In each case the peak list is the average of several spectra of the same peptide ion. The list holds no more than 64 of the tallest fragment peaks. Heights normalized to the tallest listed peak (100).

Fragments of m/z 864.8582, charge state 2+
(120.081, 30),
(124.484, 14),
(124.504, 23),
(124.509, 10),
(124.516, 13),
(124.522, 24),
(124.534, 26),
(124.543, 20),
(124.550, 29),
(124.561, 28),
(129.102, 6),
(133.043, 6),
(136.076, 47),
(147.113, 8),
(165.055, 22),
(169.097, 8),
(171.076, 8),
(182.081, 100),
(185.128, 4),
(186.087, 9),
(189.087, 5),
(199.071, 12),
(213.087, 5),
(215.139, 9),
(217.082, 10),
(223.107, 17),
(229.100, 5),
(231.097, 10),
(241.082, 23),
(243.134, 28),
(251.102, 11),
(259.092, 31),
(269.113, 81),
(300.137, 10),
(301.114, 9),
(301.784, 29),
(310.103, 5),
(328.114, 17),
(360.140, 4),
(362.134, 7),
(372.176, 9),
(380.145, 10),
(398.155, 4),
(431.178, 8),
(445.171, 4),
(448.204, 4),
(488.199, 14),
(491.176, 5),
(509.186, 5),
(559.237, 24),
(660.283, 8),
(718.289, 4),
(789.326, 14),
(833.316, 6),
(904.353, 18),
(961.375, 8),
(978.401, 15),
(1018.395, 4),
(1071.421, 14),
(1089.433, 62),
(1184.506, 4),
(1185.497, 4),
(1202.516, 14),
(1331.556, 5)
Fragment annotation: y1 +Y at 182.081 | y2 +S at 269.113 | y3 +E at 398.155 | b2 +AP at 169.097 | b3 +M at 300.137 | b4 +M at 431.178 | b5 +Q at 559.237 | b6 +T at 660.283 | b7 +E at 789.326 | b8 +D at 904.353 | b9 +G at 961.375 | b10 +Q at 1089.433 | b11 +I at 1202.516 | b12 +E at 1331.556 | y2-H2O at 251.102 | y3-H2O at 380.145 | y4-H2O at 509.186 | b10-H2O at 1071.421 | b11-H2O at 1184.506 | b11-NH3 at 1185.497 | int GQ at 186.087 | int ES-CO at 189.087 | int ES-H2O at 199.071 | int TE-H2O at 213.087 | int IE-CO at 215.139 | int ES at 217.082 | int PM at 229.100 | int TE at 231.097 | int EE-H2O at 241.082 | int IE at 243.134 | int EE at 259.092 | int DGQ at 301.114 | int PMM at 360.140 | int IEE at 372.176 | int PMMQ at 488.199 | int PMMQTE at 718.289 | Imm-Y at 136.076
Proposed peptide: APMMQTEDGQIEESY (confidence 99%)
Mods: none
Molecular formula: C71H109N17O29S2
Bond coverage: 13 of 14
Source protein: Tryptophan synthase beta chain (trpB, P0A879)
Organism: Escherichia coli
Order not shown by the fragments: A1-P2

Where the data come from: Organism(s): Escherichia coli. Peptides were fragmented with HCD.